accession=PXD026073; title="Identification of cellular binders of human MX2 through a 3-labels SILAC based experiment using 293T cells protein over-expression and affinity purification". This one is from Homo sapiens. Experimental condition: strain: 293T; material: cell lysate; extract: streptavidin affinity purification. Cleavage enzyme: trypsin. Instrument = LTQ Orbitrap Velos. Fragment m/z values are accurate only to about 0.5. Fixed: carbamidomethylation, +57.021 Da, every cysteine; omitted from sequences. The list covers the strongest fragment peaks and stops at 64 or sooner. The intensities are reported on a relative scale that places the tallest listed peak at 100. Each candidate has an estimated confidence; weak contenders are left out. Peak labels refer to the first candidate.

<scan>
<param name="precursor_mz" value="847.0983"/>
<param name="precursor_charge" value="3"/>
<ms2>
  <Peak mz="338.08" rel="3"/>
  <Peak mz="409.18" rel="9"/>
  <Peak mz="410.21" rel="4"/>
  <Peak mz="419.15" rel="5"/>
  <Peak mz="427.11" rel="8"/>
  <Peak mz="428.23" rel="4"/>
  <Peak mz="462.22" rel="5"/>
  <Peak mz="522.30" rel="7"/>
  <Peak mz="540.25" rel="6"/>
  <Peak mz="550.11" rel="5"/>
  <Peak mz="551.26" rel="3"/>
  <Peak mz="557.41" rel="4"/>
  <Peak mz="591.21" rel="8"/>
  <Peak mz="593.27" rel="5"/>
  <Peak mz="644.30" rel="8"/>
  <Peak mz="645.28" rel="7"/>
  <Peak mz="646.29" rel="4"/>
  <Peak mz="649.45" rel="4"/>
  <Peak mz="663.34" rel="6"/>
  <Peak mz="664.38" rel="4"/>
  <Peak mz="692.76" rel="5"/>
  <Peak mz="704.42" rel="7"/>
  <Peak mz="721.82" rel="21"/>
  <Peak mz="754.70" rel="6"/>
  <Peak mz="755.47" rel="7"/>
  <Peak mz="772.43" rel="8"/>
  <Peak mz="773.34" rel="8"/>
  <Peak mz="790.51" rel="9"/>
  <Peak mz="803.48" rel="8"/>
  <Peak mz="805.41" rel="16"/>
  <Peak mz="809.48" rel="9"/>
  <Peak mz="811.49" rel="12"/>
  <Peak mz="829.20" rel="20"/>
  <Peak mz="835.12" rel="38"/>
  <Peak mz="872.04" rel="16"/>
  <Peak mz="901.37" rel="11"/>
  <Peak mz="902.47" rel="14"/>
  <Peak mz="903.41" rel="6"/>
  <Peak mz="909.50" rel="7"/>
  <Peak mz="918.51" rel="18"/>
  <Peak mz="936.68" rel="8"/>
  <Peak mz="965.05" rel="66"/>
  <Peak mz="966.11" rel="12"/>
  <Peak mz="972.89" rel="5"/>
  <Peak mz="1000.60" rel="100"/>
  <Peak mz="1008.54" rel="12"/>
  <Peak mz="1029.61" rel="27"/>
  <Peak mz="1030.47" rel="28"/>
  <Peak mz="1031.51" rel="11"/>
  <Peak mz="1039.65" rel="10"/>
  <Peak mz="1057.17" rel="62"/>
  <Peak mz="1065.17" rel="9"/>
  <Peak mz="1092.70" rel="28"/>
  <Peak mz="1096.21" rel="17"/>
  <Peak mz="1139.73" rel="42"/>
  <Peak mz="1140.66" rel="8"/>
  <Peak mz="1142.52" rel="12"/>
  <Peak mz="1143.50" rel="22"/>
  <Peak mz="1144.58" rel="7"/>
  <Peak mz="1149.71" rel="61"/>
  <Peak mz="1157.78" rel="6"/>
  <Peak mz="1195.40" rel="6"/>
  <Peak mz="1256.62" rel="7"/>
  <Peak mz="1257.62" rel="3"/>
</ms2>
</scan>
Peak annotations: none
Suggested sequence: none found
Precursor neutral mass: 2538.273 Da